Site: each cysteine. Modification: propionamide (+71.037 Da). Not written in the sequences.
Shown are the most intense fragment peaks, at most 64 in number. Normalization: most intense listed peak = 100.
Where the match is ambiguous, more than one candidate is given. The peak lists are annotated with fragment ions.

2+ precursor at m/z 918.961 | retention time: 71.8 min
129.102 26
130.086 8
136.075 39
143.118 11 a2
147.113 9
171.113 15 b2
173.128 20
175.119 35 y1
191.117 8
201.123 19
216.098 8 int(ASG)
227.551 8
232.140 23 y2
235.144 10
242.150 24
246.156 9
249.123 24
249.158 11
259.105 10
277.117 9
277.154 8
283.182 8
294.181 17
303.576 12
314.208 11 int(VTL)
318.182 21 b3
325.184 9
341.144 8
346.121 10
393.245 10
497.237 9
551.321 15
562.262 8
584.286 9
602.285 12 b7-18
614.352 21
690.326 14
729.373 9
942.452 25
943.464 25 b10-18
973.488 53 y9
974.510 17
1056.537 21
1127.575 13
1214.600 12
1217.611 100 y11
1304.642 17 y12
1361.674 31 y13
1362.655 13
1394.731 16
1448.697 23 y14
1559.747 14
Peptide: GIFASGSPFPSVTLEDGR
Certainty: near certain, 99%
Molecular formula: C82H125N21O27
Calculated monoisotopic mass: 1835.9054 Da
Intensity explained: 42%
Bond coverage: 9 of 17
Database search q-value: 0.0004
Protein: Malic enzyme (ME3, A0AAA9S9H4)
Protein positions: 463-480
Species: Bos taurus
Precursor neutral mass: 1835.907 Da

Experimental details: Sampled organism(s): Bos taurus. Sample details: strain: German Holstein; material: kidney cortex and medulla; medium: total mixed ration, 15% crude protein. enzyme=trypsin. The spectra were recorded on Q Exactive HF.